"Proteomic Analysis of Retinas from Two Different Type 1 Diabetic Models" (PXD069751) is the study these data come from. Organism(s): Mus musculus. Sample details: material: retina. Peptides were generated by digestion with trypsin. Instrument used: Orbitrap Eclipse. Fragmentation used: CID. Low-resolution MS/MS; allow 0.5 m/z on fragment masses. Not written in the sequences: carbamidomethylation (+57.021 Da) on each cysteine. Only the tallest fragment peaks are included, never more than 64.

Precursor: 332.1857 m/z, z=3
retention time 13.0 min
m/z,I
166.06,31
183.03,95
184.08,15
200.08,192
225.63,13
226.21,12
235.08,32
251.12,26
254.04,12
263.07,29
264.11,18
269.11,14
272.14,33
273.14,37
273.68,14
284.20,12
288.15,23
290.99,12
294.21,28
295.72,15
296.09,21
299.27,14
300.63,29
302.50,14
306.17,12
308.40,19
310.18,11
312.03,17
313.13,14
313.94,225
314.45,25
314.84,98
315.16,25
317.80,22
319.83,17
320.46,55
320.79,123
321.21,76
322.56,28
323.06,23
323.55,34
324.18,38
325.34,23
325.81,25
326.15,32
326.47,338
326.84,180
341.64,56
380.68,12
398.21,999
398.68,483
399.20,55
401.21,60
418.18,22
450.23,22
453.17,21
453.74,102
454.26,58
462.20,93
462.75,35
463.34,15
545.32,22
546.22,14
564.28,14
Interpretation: AQLHQELR
Match confidence: high
Other contenders: none close
Molecular formula: C42H71N15O13 | Calculated monoisotopic mass: 993.5356 Da | Share of listed intensity explained: 44% | Bond coverage: 4 of 7 | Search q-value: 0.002 | Precursor neutral mass: 993.535 Da
Ion assignments:
  183.03 b2-17
  200.08 b2
  288.15 y2
  326.47 p-18^3
  398.21 y6^2
  450.23 b4
  453.74 y7-17^2 or y7-18^2
  462.20 y7^2
  545.32 y4